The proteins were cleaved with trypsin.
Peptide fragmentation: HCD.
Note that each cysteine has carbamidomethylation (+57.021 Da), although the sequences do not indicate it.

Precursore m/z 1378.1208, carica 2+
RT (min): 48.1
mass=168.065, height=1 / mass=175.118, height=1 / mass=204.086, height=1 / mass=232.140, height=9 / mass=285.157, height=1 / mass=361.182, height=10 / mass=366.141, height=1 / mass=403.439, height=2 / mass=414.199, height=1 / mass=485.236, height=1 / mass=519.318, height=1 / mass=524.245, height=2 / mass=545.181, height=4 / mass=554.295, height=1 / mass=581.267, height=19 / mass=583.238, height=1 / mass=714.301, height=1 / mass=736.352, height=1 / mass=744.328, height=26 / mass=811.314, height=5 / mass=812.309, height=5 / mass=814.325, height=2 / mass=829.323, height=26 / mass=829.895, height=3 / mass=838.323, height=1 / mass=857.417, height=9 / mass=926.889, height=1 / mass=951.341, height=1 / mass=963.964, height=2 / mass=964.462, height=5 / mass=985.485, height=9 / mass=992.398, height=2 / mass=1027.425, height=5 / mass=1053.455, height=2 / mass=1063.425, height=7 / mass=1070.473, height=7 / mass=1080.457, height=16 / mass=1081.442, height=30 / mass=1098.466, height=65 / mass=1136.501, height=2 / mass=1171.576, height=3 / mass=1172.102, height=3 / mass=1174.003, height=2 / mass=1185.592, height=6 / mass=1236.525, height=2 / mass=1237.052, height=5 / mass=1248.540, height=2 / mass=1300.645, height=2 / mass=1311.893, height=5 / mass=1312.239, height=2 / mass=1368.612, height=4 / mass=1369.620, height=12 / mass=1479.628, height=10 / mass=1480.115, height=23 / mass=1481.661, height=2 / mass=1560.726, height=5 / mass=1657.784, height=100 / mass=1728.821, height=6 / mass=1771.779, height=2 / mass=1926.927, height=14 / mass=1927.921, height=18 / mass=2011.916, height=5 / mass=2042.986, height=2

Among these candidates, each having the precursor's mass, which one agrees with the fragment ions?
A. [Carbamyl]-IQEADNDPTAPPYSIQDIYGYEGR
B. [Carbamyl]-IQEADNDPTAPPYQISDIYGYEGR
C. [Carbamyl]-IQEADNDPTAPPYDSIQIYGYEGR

[Carbamyl]-IQEADNDPTAPPYDSIQIYGYEGR, listed as C.

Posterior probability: 0.99
Annotated peaks: 1657.78 is y14, 1098.47 is b10, 1081.44 is b10-NH3, 744.33 is y6, 829.32 is b7, 581.27 is y5, 1927.92 is y17+i, 1080.46 is b10-H2O, 1926.93 is y17, 1369.62 is p-NH3²⁺, 361.18 is y3, 232.14 is y2, 857.42 is y7, 985.49 is y8, 1070.47 is a10, 1185.59 is y10, 1728.82 is y15, 1027.43 is b9, 812.31 is b7-NH3, 2011.92 is b18, 811.31 is b7-H2O, 1560.73 is y13, 524.25 is y4, 963.96 is y17²⁺, 714.30 is b6, 285.16 is b2, 175.12 is y1, 485.24 is b4, 414.20 is b3, 583.24 is b5-NH3